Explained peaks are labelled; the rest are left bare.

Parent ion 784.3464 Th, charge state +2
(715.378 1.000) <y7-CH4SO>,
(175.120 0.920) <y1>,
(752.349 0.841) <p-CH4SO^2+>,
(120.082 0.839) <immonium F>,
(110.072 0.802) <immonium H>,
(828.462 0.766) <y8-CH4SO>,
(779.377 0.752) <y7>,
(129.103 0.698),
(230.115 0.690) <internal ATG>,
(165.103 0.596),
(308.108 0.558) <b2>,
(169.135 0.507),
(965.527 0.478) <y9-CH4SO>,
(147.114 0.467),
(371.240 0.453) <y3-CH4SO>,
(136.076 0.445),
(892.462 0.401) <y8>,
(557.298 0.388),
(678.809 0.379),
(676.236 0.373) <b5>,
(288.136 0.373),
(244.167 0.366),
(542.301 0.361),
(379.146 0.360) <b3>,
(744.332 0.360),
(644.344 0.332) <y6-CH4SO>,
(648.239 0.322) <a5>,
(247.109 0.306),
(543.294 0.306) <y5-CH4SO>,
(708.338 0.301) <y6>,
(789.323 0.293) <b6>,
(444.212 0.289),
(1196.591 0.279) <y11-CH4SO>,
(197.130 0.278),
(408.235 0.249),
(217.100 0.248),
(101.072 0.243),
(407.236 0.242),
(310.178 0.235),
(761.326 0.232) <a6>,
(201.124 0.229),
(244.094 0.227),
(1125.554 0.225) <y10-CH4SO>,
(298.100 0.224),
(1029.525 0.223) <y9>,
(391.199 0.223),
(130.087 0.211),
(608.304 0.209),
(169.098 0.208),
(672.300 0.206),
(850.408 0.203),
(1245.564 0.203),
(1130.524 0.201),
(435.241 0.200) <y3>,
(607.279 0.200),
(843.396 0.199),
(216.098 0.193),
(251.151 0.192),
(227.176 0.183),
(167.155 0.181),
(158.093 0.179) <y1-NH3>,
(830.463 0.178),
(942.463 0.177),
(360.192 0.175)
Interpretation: FC[+57.0215]AC[+57.0215]HLATGDM[+15.9949]LR
Posterior probability: 0.99
Chemical formula: C64H102N20O20S3
Precursor error: +2.6 ppm
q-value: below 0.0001
Precursor neutral mass: 1566.678 Da
Stretches of unproven order: F1-C2, T8-D10, M11-L12

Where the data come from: Biological source: Candida albicans. Experimental condition: material: isolated mitochondria; extract: FASP trypsin digest. Digested with trypsin. The mass spectrometer used was LTQ Orbitrap Elite, with HCD as the fragmentation method.